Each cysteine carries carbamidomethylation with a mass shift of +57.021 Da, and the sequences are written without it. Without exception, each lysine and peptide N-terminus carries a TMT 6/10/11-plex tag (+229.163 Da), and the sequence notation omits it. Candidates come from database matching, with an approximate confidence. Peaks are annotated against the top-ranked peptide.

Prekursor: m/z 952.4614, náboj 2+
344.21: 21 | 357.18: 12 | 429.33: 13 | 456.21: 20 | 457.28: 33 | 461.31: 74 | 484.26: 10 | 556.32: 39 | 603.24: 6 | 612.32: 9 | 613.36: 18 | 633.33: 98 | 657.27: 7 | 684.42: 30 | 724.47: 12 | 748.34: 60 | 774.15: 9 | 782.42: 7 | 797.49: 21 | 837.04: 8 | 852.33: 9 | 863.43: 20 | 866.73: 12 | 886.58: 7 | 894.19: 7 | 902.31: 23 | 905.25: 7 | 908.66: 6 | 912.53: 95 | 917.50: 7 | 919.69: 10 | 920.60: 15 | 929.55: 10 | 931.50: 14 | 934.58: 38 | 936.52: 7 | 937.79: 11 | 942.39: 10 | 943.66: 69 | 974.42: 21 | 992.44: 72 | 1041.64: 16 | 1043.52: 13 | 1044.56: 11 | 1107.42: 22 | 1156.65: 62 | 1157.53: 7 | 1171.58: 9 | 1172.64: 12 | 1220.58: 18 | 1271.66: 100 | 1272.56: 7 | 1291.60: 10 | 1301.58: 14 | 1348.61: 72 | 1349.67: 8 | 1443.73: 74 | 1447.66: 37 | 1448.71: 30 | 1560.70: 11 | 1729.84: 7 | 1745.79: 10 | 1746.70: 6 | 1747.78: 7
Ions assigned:
- 1271.66: b10
- 633.33: y7
- 912.53: b7
- 461.31: y5
- 1443.73: b12
- 992.44: y10
- 1348.61: y14
- 943.66: p-18^2
- 1156.65: b9
- 748.34: y8
- 556.32: b3
- 1447.66: y15
- 457.28: b2
- 1448.71: y15 isotope
- 684.42: b5
- 1107.42: y11
- 974.42: y10-18
- 797.49: b6
- 344.21: b1
- 863.43: y9
- 1220.58: y12
- 613.36: b4
- 1041.64: b8
- 429.33: a2
- 357.18: y4-17
- 724.47: y15^2
- 1560.70: y16
- 1291.60: y13
- 1349.67: y14 isotope
- 1272.56: b10 isotope
- 1157.53: b9 isotope
- 1729.84: b16
Peptide: NLVGALDEDDGDSAAGR
Certainty: almost certain, 99%
Molecular formula: C74[13C]4H127N22[15N]O32; Theoretical neutral mass: 1902.9122 Da; Precursor mass error: -2.1 ppm; Matched intensity: 77%; Bond coverage: 12 of 16; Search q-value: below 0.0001; Source protein: Sosondowah ankyrin repeat domain family member C (Sowahc, A0A8I5ZZT6); Residues: 386-402; Stretches of unproven order: G11-D12, S13-G16

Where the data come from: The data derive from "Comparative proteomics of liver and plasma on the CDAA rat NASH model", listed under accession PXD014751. Sample from Rattus norvegicus. Conditions of this sample: strain: Han Wistar (RjHan:WI); time: 12 weeks on diet; diet: CDAA and CSAA animals mixed in one TMT plex. Proteins were subjected to digestion with trypsin. Instrument: Orbitrap Fusion Lumos (fragmentation by CID). The fragment scans are low resolution (about ±0.5 m/z).